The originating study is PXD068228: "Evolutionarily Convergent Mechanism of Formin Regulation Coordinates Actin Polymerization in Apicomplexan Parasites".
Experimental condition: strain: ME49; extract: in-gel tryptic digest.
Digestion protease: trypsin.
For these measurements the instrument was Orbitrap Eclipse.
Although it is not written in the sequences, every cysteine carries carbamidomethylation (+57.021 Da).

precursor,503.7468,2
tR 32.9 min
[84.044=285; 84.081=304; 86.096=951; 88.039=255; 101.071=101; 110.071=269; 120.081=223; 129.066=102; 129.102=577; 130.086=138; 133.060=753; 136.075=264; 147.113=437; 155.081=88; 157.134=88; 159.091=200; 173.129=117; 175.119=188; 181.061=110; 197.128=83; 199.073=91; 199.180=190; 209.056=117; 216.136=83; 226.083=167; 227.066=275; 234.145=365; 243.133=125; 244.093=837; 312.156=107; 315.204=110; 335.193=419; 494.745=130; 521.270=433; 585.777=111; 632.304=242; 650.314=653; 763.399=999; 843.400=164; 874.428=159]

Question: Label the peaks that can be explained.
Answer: 147.113 [y1 +K], 234.145 [y2 +S], 335.193 [y3 +T], 521.270 [y4 +W], 650.314 [y5 +E], 763.399 [y6 +I], 244.093 [b2 +DQ], 129.102 [y1-H2O], 130.086 [y1-NH3], 216.136 [y2-H2O], 632.304 [y5-H2O], 874.428 [y7-NH3], 226.083 [b2-H2O], 227.066 [b2-NH3], 88.039 [a1], 494.745 [p-H2O(2+)], 243.133 [int IE], 84.044 [imm(E-H2O)], 84.081 [imm(K-NH3)], 86.096 [imm(L/I)], 101.071 [imm(Q)], 159.091 [imm(W)]

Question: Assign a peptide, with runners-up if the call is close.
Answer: DQIEWTSK (99%)

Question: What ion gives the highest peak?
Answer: m/z 763.399 is due to y6, that is, the last 6 residues (IEWTSK), charge 1+.